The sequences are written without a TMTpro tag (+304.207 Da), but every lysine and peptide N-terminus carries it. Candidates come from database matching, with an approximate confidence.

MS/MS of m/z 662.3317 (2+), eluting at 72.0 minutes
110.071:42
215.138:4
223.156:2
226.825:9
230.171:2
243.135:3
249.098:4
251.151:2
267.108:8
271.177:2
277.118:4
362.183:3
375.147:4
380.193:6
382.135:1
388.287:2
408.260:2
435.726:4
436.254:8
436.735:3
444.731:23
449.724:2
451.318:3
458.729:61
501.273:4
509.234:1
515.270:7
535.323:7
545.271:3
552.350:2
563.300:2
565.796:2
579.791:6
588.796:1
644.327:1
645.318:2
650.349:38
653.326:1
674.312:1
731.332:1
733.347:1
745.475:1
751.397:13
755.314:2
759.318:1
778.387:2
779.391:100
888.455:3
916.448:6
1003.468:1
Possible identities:
#1 MVDEHLEF	secure
Modified residues: only the fixed ones
Elemental formula: C53[13C]7H91N11[15N]2O18S
Mass error: -1.0 ppm
Share of listed intensity explained: 82%
Bonds covered: 7 of 7
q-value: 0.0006
From protein: Negative regulator of flagellin synthesis (flgM, Q6MQD5)
Residues: 102-109
Neutral mass: 1322.649 Da
Peak identities: 779.391: b4+, 458.729: b5++, 110.071: imm H, 650.349: b3+, 751.397: a4+, 436.254: b1+, 267.108: int EH, 535.323: b2+, 515.270: b6++, 579.791: b7++, 916.448: b5+, 380.193: int EHL, 277.118: y2-H2O+, 249.098: int EH-H2O, 215.138: int LE-CO, 243.135: int LE, 888.455: a5+, 545.271: y4+, 362.183: int EHL-H2O, 449.724: b5-H2O++, 251.151: int HL, 223.156: int HL-CO, 408.260: a1+, 509.234: int EHLE, 382.135: int DEH, 674.312: y5+, 653.326: prec-H2O++

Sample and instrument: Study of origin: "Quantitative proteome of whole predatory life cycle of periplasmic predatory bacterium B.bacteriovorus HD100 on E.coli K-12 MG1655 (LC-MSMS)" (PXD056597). organism=Bdellovibrio bacteriovorus HD100. Recorded for this sample: strain: HD100 and K-12 MG1655; material: cell pellet; genotype: wild type; medium: Ca/HEPES buffer. The peptides come from proteins digested with trypsin. The peptides were measured on Orbitrap Fusion Lumos.